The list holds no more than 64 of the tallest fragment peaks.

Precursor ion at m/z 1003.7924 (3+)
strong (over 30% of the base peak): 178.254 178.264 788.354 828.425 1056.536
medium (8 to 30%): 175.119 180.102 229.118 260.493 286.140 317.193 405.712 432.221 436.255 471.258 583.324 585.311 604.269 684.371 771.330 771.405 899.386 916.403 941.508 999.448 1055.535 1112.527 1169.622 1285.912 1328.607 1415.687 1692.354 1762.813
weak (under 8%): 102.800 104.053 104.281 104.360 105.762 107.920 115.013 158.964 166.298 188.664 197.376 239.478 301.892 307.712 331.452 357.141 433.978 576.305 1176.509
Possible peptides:
1) [TMTpro]-MFTSGIDLMDMASELM[Oxidation]QPSGDDAAR	toss-up
2) [TMTpro]-MFTSGIDLMDM[Oxidation]ASELMQPSGDDAAR	toss-up
Positional isomers that this scan does not fully resolve.
Source protein: Delta(3,5)-Delta(2,4)-dienoyl-CoA isomerase, mitochondrial (Ech1, O35459)
Location: 112-136
Protein's organism: Mus musculus
Observed mass: 3008.355 Da
Fragment assignments (first sequence): 104.053 imm. M | 175.119 y1+ | 229.118 internal-ID | 286.140 internal-GID | 317.193 y3+ | 357.141 internal-PSGD | 432.221 y4+ | 436.255 b1+ | 583.324 b2+ | 604.269 y6+ | 684.371 b3+ | 771.330 y8-NH3+ | 771.405 b4+ | 788.354 y8+ | 828.425 b5+ | 899.386 y9-NH3+ | 941.508 b6+ | 999.448 y10-CH4SO+ | 1056.536 b7+ | 1112.527 y11-CH4SO+ | 1169.622 b8+ | 1328.607 y13-CH4SO+ | 1415.687 b10+

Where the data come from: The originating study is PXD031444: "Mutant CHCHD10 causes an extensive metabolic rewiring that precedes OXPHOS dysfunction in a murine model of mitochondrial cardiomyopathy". Sample: Mus musculus. Recorded for this sample: material: heart. The enzyme used for digestion was trypsin. MS/MS on Orbitrap Fusion Lumos, fragmentation by HCD.